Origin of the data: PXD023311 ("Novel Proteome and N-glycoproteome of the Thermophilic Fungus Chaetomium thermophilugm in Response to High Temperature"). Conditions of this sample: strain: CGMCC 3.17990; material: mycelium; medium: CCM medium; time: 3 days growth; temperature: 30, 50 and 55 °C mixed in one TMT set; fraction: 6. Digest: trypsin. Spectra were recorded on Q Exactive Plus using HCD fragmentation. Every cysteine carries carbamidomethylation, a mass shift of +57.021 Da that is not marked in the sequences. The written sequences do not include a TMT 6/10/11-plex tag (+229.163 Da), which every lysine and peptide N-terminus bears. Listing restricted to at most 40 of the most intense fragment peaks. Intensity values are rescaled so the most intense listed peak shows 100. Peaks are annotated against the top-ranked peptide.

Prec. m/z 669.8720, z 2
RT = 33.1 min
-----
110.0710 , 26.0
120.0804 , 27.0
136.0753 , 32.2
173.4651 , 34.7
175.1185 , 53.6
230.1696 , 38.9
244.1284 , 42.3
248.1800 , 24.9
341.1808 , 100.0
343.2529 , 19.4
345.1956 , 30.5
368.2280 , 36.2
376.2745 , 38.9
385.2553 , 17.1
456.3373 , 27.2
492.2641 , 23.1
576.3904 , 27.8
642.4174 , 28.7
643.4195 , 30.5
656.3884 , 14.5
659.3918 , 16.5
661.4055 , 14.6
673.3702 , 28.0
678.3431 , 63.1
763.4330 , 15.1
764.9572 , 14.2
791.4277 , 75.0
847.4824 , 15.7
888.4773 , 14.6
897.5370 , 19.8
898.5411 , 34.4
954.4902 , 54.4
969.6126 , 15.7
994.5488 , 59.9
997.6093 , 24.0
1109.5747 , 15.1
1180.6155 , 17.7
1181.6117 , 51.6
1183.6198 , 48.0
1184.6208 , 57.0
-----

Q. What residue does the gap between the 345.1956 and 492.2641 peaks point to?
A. For a gap of 147.0685, the match is phenylalanine (F), with residue mass 147.0684.

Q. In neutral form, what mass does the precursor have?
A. The m/z less the proton mass (1.00728), all multiplied by 2, is 1337.729 Da.

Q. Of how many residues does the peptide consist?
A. 8 amino acid residues.

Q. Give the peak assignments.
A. 175.1185 -> y1 +R, 385.2553 -> y3 +PL, 661.4055 -> y5 +IY, 847.4824 -> y6 +W, 994.5488 -> y7 +F, 345.1956 -> b1 +D, 492.2641 -> b2 +F, 678.3431 -> b3 +W, 791.4277 -> b4 +I, 954.4902 -> b5 +Y, 368.2280 -> y3-NH3, 763.4330 -> a4, 120.0804 -> imm. F, 136.0753 -> imm. Y, 230.1696 -> tag ion

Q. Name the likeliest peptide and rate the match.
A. DFWIYPLR
Confidence in the match: confident

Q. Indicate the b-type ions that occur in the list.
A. b1, b2, b3, b4 and b5.

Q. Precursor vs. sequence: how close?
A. Calculation gives m/z 669.8740, hence an error of -3.0 ppm.

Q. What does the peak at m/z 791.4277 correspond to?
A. The peak at m/z 791.4277 is assigned to b4, which represents the first 4 residues (DFWI), charge 1+.